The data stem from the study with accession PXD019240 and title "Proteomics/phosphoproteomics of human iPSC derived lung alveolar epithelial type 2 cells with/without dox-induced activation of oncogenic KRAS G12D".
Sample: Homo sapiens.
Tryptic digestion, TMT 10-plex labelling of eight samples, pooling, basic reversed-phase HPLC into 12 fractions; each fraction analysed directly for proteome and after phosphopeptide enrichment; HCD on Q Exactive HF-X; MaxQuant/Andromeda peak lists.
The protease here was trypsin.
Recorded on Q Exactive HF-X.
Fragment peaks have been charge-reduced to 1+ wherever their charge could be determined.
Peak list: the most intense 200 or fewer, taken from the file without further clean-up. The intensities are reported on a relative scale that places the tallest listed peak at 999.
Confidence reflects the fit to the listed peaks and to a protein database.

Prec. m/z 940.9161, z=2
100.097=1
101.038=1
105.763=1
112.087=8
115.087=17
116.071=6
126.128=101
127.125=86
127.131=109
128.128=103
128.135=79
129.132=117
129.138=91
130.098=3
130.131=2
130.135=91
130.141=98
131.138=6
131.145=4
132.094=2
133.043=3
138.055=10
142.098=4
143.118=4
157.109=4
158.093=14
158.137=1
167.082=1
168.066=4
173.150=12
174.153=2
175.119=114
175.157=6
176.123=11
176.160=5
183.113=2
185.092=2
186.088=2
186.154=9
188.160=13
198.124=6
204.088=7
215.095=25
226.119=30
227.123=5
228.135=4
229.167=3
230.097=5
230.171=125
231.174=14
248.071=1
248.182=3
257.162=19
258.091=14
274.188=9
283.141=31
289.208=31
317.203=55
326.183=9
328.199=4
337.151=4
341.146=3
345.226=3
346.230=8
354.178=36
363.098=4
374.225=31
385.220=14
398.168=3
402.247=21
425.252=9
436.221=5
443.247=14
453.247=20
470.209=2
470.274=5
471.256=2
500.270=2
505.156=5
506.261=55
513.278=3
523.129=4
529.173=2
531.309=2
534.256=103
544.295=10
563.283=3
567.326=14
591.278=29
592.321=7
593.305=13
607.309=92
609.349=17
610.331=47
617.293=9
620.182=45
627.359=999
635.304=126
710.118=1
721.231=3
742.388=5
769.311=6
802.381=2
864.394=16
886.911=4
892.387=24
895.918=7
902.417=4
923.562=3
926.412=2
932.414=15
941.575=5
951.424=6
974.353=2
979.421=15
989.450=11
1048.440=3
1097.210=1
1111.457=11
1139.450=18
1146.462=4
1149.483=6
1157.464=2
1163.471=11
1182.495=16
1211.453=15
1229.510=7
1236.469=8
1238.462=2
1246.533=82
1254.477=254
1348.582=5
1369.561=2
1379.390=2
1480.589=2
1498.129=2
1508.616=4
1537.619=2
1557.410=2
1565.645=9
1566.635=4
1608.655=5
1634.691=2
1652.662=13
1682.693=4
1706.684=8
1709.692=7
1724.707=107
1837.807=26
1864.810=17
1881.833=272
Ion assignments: immonium R-17 112.087, reporter ion 126.128, reporter ion 127.125, reporter ion 127.131, reporter ion 128.128, reporter ion 128.135, reporter ion 129.132, reporter ion 129.138, reporter ion 130.131, reporter ion 130.135, reporter ion 130.141, reporter ion 131.138, reporter ion 131.145, immonium C(cam) 133.043, y1-18 157.109, y1-17 158.093, y1 175.119, y1 M+1 176.123, int QG 186.088, int PQ-28 198.124, int PQ 226.119, int PQ M+1 227.123, int GAV 228.135, int PC(cam)-28 230.097, tag ion 230.171, tag ion M+1 231.174, int C(cam)S 248.071, y2-17 257.162, int PC(cam) 258.091, y2 274.188, int PQG 283.141, a1 289.208, b1 317.203, y3-17 328.199, int DPQ 341.146, y3 345.226, a2 346.230, int PQGA 354.178, int SC(cam)D 363.098, b2 374.225, y4-17 385.220, int DPQG 398.168, y4 402.247, int PQGAV 453.247, int PC(cam)SC(cam) 505.156, a3 506.261, y5-17 513.278, int C(cam)SC(cam)D 523.129, b3 534.256, a4 607.309, y6-17 610.331, b4-18 617.293, int PC(cam)SC(cam)D 620.182, y6 627.359, b4 635.304, y7 742.388, a6 864.394, b6 892.387, y8 902.417, a7 951.424, b7 979.421, y9 989.450, a8 1111.457, b8 1139.450, y10 1149.483, y11-17 1229.510, b9-18 1236.469, y11 1246.533, b9 1254.477
Top hit: (tmt)-SGC(cam)TPC(cam)SC(cam)DPQGAVR [secure]
Elemental formula: C70[13C]4H122N23[15N]O27S3; Calculated monoisotopic mass: 1879.8178 Da; Mass error: -0.1 ppm; Matched intensity: 80%; Bond coverage: 13 of 14; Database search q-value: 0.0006; Organism: Homo sapiens; Neutral mass: 1879.818 Da